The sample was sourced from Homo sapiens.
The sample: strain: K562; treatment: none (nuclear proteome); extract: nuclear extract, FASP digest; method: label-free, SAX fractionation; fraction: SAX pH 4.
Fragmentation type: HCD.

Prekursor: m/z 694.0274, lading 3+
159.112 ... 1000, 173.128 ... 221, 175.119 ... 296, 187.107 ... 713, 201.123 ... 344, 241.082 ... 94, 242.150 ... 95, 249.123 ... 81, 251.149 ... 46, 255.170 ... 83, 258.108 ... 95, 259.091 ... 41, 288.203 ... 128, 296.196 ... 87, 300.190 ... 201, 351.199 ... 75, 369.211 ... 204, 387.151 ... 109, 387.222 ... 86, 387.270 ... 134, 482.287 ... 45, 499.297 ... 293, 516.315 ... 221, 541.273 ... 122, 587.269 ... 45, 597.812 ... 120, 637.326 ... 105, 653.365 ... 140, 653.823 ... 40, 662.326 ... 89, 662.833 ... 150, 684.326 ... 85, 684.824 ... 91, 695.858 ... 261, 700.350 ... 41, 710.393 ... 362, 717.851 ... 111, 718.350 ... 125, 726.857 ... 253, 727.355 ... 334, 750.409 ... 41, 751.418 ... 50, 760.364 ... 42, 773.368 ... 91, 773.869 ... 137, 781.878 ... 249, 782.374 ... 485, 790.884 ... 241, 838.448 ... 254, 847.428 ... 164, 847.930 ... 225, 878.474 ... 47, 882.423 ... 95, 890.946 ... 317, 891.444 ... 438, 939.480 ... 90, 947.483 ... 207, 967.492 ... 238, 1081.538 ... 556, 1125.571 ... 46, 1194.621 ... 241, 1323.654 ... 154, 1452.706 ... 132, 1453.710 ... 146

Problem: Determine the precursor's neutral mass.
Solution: With 1.00728 as the proton mass, (m/z − 1.00728) × 3 = 2079.060 Da.

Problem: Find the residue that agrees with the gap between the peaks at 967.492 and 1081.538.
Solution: The interval measures 114.046 and matches asparagine (N), residue mass 114.043.

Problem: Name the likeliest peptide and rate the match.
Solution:
  SVLSLQEEINEQGHEVLR (0.99)

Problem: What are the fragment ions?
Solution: 159.11 is a2 | 173.13 is int LS-CO | 175.12 is y1 | 187.11 is b2 | 201.12 is int LS | 241.08 is int EE-H2O | 242.15 is int LQ | 258.11 is int QE | 259.09 is int EE | 288.20 is y2 | 300.19 is b3 | 369.21 is b4-H2O | 387.15 is int QEE | 387.22 is b4 | 387.27 is y3 | 516.32 is y4 | 541.27 is y9 2+ | 597.81 is y10 2+ | 653.37 is y5 | 653.82 is y11-NH3 2+ | 662.33 is y11 2+ | 710.39 is y6 | 717.85 is y12-H2O 2+ | 718.35 is y12-NH3 2+ | 726.86 is y12 2+ | 727.36 is y12 2+ isotope | 773.87 is b14-H2O 2+ | 781.88 is y13-H2O 2+ | 782.37 is y13-NH3 2+ | 790.88 is y13 2+ | 838.45 is y7 | 847.43 is y14 2+ | 847.93 is y14 2+ isotope | 882.42 is y15-NH3 2+ | 890.95 is y15 2+ | 891.44 is y15 2+ isotope | 947.48 is y16 2+ | 967.49 is y8 | 1081.54 is y9 | 1194.62 is y10 | 1323.65 is y11 | 1452.71 is y12 | 1453.71 is y12 isotope